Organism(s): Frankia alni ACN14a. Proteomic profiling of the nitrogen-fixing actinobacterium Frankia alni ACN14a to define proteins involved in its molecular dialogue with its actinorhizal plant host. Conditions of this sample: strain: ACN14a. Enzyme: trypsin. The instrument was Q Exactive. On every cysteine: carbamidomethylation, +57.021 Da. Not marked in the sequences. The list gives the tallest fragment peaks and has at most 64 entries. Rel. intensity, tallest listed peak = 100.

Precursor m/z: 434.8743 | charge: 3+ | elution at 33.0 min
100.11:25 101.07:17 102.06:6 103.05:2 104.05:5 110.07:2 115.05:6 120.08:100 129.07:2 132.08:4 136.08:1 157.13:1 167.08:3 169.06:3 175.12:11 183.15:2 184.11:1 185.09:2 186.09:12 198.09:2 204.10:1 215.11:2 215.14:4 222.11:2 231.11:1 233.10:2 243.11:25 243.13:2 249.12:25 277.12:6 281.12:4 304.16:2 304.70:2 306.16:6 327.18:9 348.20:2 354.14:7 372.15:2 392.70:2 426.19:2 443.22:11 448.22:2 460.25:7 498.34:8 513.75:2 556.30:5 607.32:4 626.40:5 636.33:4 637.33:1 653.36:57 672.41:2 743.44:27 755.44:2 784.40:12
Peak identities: 175.12 y1, 306.16 y2, 443.22 y3, 222.11 y3^2, 556.30 y4, 653.36 y5, 327.18 y5^2, 784.40 y6, 392.70 y6^2, 513.75 y9^2, 277.12 b2, 426.19 y3-17, 636.33 y5-17, 448.22 y7-17^2, 249.12 a2, 115.05 internal GG, 186.09 internal GQ, 243.11 internal GGQ, 348.20 internal PLH, 372.15 internal EGGQ, 101.07 imm(Q), 102.06 imm(E), 104.05 imm(M), 110.07 imm(H), 120.08 imm(F)
Shortlist: {"FEGGQMPLHMR": "near certain"}
Mods: none | Formula: C56H87N17O15S2 | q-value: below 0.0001 | Order not fixed by the main ion series: F1-E2, G3-Q5